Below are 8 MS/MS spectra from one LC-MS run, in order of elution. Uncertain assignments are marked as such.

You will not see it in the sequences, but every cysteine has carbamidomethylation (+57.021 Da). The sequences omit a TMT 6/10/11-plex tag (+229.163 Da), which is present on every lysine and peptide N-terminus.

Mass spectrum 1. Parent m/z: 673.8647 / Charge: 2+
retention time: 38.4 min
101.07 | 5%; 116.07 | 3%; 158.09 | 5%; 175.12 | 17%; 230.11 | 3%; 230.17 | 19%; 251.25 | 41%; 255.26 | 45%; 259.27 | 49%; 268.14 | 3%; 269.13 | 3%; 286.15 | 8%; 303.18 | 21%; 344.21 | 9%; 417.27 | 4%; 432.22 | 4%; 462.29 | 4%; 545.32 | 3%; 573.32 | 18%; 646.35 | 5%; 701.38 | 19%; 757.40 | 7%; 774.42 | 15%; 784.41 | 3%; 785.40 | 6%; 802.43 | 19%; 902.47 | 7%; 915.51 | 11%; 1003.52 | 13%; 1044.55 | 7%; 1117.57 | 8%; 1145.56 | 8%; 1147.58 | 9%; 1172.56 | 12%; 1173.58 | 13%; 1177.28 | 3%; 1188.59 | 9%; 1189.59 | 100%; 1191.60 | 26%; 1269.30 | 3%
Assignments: [(175.12, "y1"), (303.18, "y2"), (432.22, "y3"), (646.35, "y5"), (902.47, "y7"), (1003.52, "y8"), (344.21, "b1"), (573.32, "b3"), (701.38, "b4"), (802.43, "b5"), (915.51, "b6"), (1044.55, "b7"), (158.09, "y1-17"), (286.15, "y2-17"), (784.41, "b5-18"), (785.40, "b5-17"), (417.27, "a2"), (545.32, "a3"), (101.07, "imm. Q"), (230.17, "whole tag")]
Proposed peptide: NTQQTLEQR
Confidence in the match: 0.99
Runners-up: nothing close
Monoisotopic mass: 1345.7153 Da

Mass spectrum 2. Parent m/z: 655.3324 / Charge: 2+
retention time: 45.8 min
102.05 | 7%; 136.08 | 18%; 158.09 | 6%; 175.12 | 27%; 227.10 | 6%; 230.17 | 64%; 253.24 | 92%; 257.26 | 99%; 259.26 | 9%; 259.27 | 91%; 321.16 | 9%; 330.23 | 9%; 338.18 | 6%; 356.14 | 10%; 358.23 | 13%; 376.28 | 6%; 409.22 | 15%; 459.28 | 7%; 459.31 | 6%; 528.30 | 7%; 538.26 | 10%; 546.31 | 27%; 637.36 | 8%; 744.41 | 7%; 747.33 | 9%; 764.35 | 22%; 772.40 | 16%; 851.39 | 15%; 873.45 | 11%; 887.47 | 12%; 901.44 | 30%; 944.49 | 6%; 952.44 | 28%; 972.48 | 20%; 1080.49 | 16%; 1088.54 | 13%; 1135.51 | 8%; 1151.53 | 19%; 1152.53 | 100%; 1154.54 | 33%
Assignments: [(175.12, "y1"), (338.18, "y2"), (409.22, "y3"), (538.26, "y4"), (764.35, "y6"), (851.39, "y7"), (952.44, "y8"), (358.23, "b1"), (459.28, "b2"), (546.31, "b3"), (772.40, "b5"), (901.44, "b6"), (972.48, "b7"), (158.09, "y1-17"), (321.16, "y2-17"), (747.33, "y6-17"), (528.30, "b3-18"), (330.23, "a1"), (744.41, "a5"), (873.45, "a6"), (944.49, "a7"), (356.14, "int(PEE)"), (102.05, "imm. E"), (136.08, "imm. Y"), (230.17, "whole tag")]
Proposed peptide: QTSPEEAYR
Confidence in the match: 0.99
Runners-up: nothing close
Monoisotopic mass: 1308.6513 Da

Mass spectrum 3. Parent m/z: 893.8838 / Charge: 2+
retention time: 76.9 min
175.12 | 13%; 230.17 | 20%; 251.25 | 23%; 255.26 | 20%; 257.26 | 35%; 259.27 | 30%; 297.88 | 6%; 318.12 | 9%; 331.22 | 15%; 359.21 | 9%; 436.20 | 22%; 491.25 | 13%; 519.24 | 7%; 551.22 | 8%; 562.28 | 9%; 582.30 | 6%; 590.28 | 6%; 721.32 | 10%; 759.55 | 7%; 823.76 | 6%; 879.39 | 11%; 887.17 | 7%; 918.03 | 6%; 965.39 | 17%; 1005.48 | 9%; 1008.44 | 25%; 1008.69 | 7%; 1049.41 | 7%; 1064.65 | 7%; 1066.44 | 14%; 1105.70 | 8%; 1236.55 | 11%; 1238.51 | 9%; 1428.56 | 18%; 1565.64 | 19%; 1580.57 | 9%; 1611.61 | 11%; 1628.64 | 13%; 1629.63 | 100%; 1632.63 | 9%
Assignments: [(175.12, "y1"), (436.20, "y3"), (551.22, "y4"), (965.39, "y8"), (1066.44, "y9"), (1428.56, "y12"), (359.21, "b1"), (519.24, "b2"), (590.28, "b3"), (721.32, "b4"), (879.39, "b6"), (1008.44, "b7"), (1236.55, "b9"), (318.12, "y2-17"), (1049.41, "y9-17"), (331.22, "a1"), (491.25, "a2"), (562.28, "a3"), (230.17, "whole tag")]
Proposed peptide: ECAMTGEVEDTCR
Confidence in the match: 0.99
Runners-up: nothing close
Monoisotopic mass: 1785.7535 Da

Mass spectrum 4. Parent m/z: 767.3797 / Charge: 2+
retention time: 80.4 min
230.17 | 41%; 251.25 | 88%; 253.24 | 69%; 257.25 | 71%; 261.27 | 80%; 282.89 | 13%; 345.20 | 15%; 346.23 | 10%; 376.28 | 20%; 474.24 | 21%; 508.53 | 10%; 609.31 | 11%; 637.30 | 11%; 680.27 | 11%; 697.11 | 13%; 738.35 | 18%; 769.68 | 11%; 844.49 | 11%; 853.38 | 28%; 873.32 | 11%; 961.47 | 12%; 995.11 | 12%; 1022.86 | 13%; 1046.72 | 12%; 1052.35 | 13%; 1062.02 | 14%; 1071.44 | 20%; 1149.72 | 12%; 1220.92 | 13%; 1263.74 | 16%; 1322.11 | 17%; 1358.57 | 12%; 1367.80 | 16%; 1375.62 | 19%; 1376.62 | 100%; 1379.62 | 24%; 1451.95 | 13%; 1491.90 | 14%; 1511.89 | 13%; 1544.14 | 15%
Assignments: [(376.28, "y1"), (345.20, "b1"), (474.24, "b2"), (637.30, "b3"), (853.38, "b5"), (1071.44, "b7"), (609.31, "a3"), (230.17, "whole tag")]
Proposed peptide: DEYESMSSK
Confidence in the match: 0.90
Runners-up: nothing close
Monoisotopic mass: 1532.7434 Da

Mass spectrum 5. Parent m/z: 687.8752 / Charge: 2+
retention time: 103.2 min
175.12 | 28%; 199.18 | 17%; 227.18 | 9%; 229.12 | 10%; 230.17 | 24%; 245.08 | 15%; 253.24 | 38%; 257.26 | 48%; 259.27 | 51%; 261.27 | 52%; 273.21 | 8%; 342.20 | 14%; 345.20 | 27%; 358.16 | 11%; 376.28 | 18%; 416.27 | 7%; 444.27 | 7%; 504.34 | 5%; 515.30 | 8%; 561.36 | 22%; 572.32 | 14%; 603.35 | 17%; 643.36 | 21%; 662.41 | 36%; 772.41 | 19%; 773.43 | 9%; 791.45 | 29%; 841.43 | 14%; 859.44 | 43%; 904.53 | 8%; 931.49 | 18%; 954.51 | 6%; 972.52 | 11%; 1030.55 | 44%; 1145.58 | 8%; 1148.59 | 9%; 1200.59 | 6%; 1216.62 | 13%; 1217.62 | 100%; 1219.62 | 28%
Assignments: [(175.12, "y1"), (603.35, "y5"), (931.49, "y9"), (1030.55, "y10"), (345.20, "b1"), (444.27, "b2"), (515.30, "b3"), (572.32, "b4"), (643.36, "b5"), (772.41, "b6"), (859.44, "b7"), (972.52, "b8"), (841.43, "b7-18"), (954.51, "b8-18"), (416.27, "a2"), (342.20, "int(LVE)"), (230.17, "whole tag")]
Proposed peptide: DVAGAESLVER
Confidence in the match: 0.99
Runners-up: nothing close
Monoisotopic mass: 1373.7353 Da

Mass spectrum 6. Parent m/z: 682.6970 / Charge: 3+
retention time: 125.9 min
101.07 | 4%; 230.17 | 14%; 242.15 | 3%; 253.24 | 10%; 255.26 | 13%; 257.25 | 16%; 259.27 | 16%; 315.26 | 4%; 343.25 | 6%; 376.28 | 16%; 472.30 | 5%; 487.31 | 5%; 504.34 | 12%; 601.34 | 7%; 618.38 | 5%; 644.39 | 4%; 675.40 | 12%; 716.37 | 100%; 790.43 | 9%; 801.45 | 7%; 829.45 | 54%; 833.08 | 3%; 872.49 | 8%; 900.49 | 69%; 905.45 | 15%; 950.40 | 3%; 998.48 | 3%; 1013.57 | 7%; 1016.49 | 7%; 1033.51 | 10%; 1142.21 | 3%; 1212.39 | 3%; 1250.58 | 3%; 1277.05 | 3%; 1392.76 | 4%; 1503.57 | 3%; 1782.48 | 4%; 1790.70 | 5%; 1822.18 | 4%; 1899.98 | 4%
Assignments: [(376.28, "y1"), (504.34, "y2"), (618.38, "y3"), (675.40, "y4"), (790.43, "y5"), (905.45, "y6"), (1033.51, "y7"), (343.25, "b1"), (472.30, "b2"), (601.34, "b3"), (716.37, "b4"), (829.45, "b5"), (900.49, "b6"), (1013.57, "b7"), (487.31, "y2-17"), (1016.49, "y7-17"), (315.26, "a1"), (801.45, "a5"), (872.49, "a6"), (242.15, "int(IQ)"), (101.07, "imm. Q"), (230.17, "whole tag")]
Proposed peptide: LEEDLAIQDDGNQK
Confidence in the match: 0.99
Runners-up: nothing close
Monoisotopic mass: 2045.0683 Da

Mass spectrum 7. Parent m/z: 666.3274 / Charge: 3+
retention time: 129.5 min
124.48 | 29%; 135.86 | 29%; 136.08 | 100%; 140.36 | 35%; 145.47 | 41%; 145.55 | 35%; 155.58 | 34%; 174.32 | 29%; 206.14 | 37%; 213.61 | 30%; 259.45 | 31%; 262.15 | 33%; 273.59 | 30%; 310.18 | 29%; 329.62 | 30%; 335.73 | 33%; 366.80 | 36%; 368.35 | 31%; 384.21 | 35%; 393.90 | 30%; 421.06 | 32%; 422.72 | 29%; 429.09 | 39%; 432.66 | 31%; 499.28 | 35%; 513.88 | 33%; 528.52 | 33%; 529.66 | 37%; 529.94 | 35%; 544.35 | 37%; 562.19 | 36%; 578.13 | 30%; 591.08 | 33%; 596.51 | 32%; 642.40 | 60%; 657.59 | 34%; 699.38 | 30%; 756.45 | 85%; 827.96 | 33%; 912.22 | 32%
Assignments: [(262.15, "y2"), (642.40, "b4"), (756.45, "b5"), (136.08, "imm. Y")]
Proposed peptide: ILGENYSLQDEEDSR
Confidence in the match: 0.60
Runners-up: nothing close

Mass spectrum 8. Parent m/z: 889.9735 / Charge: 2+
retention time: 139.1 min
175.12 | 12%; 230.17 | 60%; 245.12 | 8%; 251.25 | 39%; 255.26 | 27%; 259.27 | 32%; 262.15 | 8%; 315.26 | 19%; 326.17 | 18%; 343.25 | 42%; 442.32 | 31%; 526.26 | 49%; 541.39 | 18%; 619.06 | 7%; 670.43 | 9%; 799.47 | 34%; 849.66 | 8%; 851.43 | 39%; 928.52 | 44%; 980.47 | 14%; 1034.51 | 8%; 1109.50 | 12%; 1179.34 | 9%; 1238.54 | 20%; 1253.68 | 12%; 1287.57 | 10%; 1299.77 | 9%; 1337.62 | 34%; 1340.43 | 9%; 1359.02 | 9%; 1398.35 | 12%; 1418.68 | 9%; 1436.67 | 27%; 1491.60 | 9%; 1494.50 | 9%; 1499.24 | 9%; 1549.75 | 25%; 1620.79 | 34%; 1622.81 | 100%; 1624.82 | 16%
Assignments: [(175.12, "y1"), (262.15, "y2"), (526.26, "y4"), (851.43, "y7"), (980.47, "y8"), (1109.50, "y9"), (1238.54, "y10"), (1337.62, "y11"), (1436.67, "y12"), (343.25, "b1"), (442.32, "b2"), (541.39, "b3"), (670.43, "b4"), (799.47, "b5"), (928.52, "b6"), (1253.68, "b9"), (245.12, "y2-17"), (1418.68, "y12-18"), (315.26, "a1"), (326.17, "int(PLD)"), (230.17, "whole tag")]
Proposed peptide: LVVEEEPLDYTSR
Confidence in the match: 0.99
Runners-up: nothing close
Monoisotopic mass: 1777.9301 Da

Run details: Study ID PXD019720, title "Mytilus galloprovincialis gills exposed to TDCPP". Sampled organism(s): Mytilus galloprovincialis. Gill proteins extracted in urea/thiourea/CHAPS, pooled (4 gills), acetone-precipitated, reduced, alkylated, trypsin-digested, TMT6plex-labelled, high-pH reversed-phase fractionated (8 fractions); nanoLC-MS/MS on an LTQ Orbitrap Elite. Recorded for this sample: run type: fraction series; material: gills; mixed conditions: control, solvent control (acetone) and TDCPP 10 µg/L at 7 and 28 days; extract: high pH reversed-phase peptide fraction; fraction: fraction 1. Digestion was done with trypsin. Acquisition was done on LTQ Orbitrap Elite.